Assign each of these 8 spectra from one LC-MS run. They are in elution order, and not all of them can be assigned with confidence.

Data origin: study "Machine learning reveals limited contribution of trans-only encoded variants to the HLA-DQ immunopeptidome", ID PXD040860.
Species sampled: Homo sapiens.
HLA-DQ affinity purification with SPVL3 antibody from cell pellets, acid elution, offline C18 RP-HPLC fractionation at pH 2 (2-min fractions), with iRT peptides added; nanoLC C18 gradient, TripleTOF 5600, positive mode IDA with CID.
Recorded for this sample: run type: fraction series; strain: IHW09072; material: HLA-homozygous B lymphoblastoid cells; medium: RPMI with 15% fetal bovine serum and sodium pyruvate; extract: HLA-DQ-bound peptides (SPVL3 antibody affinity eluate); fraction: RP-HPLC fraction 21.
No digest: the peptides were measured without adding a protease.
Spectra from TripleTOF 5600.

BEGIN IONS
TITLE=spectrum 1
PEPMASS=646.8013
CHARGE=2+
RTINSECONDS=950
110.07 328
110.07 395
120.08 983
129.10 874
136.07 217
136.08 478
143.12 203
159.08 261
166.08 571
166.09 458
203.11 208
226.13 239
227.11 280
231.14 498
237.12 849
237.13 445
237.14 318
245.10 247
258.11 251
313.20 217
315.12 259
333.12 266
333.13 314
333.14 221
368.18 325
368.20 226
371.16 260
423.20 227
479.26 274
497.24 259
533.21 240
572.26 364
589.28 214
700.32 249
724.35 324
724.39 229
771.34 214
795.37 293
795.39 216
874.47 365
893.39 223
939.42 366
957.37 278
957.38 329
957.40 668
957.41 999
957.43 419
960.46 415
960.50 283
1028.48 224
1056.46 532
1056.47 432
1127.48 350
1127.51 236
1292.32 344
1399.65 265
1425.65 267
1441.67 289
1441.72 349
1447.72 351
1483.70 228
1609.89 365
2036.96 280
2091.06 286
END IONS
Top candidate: GQM[Oxidation]PAAQEGAVAF
Chance of being right: 0.90
Next best: -
Precursor error: +1.1 ppm; Share of listed intensity explained: 24%; Backbone bonds with an ion: 6 of 12; Protein: Tapasin (TAPBP, O15533)
Annotated peaks:
y1	166.09
y2	237.12
y10	960.50
b3	333.12
b6	572.26
b7	700.32
b10	957.41
b11	1056.47
b12	1127.51
a11	1028.48
imm(F)	120.08

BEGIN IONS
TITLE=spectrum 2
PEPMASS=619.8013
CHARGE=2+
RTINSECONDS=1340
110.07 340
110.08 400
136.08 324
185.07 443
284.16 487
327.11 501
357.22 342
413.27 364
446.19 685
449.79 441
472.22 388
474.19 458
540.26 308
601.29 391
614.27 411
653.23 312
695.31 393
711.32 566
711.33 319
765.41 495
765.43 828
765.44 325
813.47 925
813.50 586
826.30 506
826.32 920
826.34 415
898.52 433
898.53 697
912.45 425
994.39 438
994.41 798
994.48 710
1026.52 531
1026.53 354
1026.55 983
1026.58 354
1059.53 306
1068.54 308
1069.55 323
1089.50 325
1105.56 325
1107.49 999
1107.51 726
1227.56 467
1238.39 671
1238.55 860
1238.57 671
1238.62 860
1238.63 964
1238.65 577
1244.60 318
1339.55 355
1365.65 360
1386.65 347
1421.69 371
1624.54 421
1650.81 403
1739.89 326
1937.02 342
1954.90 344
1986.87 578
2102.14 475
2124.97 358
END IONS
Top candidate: unidentified

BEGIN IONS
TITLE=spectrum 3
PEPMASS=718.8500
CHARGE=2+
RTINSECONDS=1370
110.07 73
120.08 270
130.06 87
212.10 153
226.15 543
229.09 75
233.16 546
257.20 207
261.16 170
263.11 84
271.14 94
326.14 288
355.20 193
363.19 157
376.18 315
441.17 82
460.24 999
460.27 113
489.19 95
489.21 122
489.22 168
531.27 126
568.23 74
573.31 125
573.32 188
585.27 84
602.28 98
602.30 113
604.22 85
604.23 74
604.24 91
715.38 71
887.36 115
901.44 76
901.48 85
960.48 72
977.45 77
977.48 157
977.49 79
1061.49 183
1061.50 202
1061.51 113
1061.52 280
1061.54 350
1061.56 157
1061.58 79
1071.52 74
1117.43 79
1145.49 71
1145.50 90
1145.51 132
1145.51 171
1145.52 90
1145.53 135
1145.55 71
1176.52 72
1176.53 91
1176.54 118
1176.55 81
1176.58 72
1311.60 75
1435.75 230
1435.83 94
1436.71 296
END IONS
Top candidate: IFDPNNYLPKES
Chance of being right: 0.90
Next best: -
Precursor error: -9.0 ppm; Share of listed intensity explained: 43%; Backbone bonds with an ion: 5 of 11; Protein: Apolipoprotein B-100 (APOB, P04114)
Annotated peaks:
y3	363.19
y4	460.24
y5	573.32
y9	1061.52
y9^2	531.27
y10	1176.55
b2	261.16
b3	376.18
b8	977.48
a2	233.16
precursor	1436.71
int PNN	326.14
int PKE	355.20
int DPNN	441.17
int PNNY	489.21
imm(F)	120.08

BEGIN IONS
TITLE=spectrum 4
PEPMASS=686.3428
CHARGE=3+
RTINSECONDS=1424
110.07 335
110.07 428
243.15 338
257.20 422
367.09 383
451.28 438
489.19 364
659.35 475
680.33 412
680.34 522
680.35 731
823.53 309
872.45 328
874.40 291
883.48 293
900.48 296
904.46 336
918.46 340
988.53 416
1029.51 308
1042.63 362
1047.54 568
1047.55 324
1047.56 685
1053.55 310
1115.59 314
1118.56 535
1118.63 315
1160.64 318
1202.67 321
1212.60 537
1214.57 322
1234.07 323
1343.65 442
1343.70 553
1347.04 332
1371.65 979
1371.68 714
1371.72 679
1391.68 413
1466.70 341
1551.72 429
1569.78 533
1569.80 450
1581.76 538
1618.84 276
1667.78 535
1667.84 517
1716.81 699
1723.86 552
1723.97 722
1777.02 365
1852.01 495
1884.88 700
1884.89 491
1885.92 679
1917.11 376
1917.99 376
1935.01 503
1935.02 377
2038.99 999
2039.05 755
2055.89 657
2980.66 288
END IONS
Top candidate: unassigned

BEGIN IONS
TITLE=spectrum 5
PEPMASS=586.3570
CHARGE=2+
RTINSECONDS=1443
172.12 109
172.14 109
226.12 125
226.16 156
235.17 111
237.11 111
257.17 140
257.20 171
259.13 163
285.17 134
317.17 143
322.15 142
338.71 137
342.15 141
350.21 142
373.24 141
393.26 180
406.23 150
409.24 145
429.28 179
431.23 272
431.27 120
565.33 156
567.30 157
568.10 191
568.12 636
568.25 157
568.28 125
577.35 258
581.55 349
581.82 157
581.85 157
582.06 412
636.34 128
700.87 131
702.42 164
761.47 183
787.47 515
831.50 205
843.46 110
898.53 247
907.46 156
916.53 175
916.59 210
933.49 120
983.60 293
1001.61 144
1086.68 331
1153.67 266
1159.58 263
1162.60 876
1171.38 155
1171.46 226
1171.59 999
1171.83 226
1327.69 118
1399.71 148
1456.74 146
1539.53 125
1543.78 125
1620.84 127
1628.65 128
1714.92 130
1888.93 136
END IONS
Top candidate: not identified

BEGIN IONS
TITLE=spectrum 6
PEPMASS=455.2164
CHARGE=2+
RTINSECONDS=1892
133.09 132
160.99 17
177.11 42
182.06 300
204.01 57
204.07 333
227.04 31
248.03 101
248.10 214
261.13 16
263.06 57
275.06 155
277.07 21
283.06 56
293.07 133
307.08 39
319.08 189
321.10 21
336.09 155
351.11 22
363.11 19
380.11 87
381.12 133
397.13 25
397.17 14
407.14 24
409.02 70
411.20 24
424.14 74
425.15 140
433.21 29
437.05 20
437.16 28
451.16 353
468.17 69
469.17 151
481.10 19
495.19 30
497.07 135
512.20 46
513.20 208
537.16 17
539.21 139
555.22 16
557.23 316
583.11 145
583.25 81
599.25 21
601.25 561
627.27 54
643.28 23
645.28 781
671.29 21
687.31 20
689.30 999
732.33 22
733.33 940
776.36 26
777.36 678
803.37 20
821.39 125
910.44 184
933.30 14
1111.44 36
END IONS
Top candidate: unknown

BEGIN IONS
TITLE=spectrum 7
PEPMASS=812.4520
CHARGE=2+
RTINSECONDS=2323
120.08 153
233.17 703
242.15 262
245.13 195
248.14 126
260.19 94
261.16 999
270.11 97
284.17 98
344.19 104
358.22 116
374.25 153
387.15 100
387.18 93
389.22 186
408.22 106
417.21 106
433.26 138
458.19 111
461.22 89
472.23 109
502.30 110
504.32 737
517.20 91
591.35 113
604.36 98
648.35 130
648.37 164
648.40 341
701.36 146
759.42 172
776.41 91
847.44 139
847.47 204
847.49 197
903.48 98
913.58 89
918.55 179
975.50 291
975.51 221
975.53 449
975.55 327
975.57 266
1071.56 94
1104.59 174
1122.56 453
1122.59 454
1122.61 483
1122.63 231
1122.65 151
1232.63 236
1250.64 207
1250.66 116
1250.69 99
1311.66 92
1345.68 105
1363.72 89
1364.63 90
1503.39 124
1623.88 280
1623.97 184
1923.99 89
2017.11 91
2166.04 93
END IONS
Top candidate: FLIQEHFRKFMK
Chance of being right: 0.50
Next best: none of these, 0.50
Annotated peaks:
y8	1122.59
y9	1250.64
y10	1363.72
b2	261.16
b3	374.25
b4	502.30
b8	1071.56
y8-H2O	1104.59
y9-H2O	1232.63
a2	233.17
precursor	1623.88
imm(F)	120.08

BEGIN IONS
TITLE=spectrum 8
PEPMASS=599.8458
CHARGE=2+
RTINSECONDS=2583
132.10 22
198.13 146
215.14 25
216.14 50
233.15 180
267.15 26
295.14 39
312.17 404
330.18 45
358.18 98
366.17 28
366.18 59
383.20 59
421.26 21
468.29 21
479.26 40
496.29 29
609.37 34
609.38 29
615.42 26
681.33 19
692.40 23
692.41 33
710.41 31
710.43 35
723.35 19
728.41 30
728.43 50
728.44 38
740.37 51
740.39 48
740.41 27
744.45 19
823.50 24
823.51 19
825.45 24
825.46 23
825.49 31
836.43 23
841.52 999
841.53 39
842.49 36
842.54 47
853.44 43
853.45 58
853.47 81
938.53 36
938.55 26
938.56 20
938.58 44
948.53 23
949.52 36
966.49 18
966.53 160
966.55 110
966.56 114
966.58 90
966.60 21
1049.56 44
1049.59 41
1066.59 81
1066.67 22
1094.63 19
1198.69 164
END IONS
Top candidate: GGVGVGCIPLLTI
Chance of being right: 0.80
Next best: FIHRGIELTL, 0.05; none of these, 0.15
Annotated peaks (first sequence):
y1	132.10
y2	233.15
b9	740.37
b10	853.45
b11	966.55
y2-H2O	215.14
b11-H2O	948.53
b12-H2O	1049.59
a10	825.46
a11	938.55
precursor	1198.69